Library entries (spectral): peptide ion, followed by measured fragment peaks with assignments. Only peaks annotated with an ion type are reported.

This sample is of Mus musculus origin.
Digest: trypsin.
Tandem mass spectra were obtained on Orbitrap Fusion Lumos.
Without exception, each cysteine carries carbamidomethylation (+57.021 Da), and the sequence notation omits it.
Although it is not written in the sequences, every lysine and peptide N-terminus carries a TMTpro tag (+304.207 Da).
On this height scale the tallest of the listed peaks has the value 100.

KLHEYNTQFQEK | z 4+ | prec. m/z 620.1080
101.07	29	imm Q
102.06	8	imm E
110.07	29	imm H
120.08	78	imm F
136.08	28	imm Y
198.09	7	internal NT-H2O
216.10	8	internal NT
250.12	16	internal YN-CO
278.12	10	internal YN
305.22	17	tag ion
329.89	31	b3+++
345.71	11	y3-H2O++
369.26	10	b1++
372.91	52	b4+++
425.81	44	b2++
427.26	14	b5+++
451.32	100	y1
465.28	35	b6+++
494.34	68	b3++
498.96	19	b7+++
558.86	86	b4++
562.35	16	y2-H2O
580.36	72	y2
640.39	36	b5++
691.40	35	y3-NH3
697.41	50	b6++
708.42	30	y3
738.93	24	b7-H2O++
747.93	18	b7++
811.97	13	b8++
855.50	19	y4
Est. probability: 99%

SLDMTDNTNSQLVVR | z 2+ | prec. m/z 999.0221
175.12	40	y1
305.22	19	tag ion
392.25	34	b1
505.33	15	b2
620.36	53	b3
701.44	11	y6
751.41	13	b4
967.48	16	b6
1030.57	100	y9
1081.53	14	b7
1145.60	14	y10
1377.68	60	y12
1492.73	13	y13
Est. probability: 99%

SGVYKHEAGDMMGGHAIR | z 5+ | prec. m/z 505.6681
104.05	24	imm M
110.07	100	imm H
136.08	29	imm Y
158.09	4	y1-NH3
175.12	23	y1
239.12	4	internal HE-CO
244.09	7	internal AGD
248.65	15	y4++
252.11	5	internal GGH
267.11	6	internal HE
288.20	8	y2
305.22	18	tag ion
305.68	5	y6++
323.15	6	internal GGHA
359.24	26	y3
371.20	4	y7++
392.25	4	b1
427.59	9	b6+++
449.27	14	b2
470.61	13	b7+++
494.29	7	b8+++
496.30	8	y4
513.30	5	b9+++
520.34	8	a3
548.34	25	b3
551.64	43	b10+++
553.32	13	y5
572.36	52	b5++
593.32	5	y6-NH3
596.38	4	internal YK
610.34	46	y6
640.89	5	b6++
711.40	8	b4
741.39	22	y7
872.43	8	y8
1044.47	6	y10
1115.51	7	y11
Est. probability: 99%